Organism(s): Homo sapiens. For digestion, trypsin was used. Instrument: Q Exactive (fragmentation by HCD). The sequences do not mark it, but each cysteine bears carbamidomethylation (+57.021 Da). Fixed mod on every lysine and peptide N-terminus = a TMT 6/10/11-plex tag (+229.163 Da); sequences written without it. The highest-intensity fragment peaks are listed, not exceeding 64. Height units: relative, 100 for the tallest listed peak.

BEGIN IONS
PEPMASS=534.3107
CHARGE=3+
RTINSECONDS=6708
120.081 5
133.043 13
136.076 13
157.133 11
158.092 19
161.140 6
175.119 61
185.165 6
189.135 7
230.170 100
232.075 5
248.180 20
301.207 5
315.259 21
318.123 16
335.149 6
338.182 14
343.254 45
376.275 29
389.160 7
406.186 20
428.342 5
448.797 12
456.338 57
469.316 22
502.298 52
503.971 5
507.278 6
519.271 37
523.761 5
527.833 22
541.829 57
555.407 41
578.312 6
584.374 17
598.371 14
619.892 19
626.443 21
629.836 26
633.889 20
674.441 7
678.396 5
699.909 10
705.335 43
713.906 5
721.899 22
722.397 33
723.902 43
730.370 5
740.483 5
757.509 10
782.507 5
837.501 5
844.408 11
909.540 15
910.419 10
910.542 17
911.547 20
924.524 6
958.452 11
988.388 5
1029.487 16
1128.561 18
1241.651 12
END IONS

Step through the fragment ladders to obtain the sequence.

Neutral mass 1599.910 Da (precursor m/z 534.3107, 3+).

y series from the C-terminal end, starting value H2O + H+ (19.018):
y1 175.119: +156.101 = R
y2 335.149: +160.030 = C(+57.02)
y3 406.186: +71.037 = A
y4 519.271: +113.085 = L/I
y(n) 705.335: +186.064 = a gap that could be W, or A + D, or E + G
From the last y ion to the intact peptide (MH+): 895.58 = a stretch of undetermined residues

The b-ion series, read from the N-terminus, with a start of 1.007 (one proton):
b1 343.254: +342.247 = L/I with the terminal +229.16
b2 456.338: +113.084 = L/I
b3 555.407: +99.069 = V
b4 626.443: +71.036 = A
b5 740.483: +114.040 = N

Joining the ladders at b 740.483 and y 705.335: 156.11 = R

That gives LLVANR<gap 186.064>LACR; these steps do not settle the rest. L = Leu or Ile.

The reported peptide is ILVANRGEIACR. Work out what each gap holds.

- GE: calculated 186.064, observed 186.064
Whole peptide: calculated 1599.908 Da, measured 1599.910.

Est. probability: 99%
What each peak is: 175.119 -> y1 +R; 335.149 -> y2 +C; 406.186 -> y3 +A; 519.271 -> y4 +I; 705.335 -> y6 +GE; 523.761 -> y9^2 +ANR; 629.836 -> y11^2 +LV; 343.254 -> b1 +I; 456.338 -> b2 +L; 555.407 -> b3 +V; 626.443 -> b4 +A; 740.483 -> b5 +N; 448.797 -> b6^2 +R; 541.829 -> b8^2 +GE; 598.371 -> b9^2 +I; 633.889 -> b10^2 +A; 713.906 -> b11^2 +C; 158.092 -> y1-NH3; 318.123 -> y2-NH3; 389.160 -> y3-NH3; 844.408 -> y7-NH3; 958.452 -> y8-NH3; 1029.487 -> y9-NH3; 1128.561 -> y10-NH3; 1241.651 -> y11-NH3; 315.259 -> a1; 428.342 -> a2; 232.075 -> int(AC); 133.043 -> immonium C(cam); 230.170 -> whole tag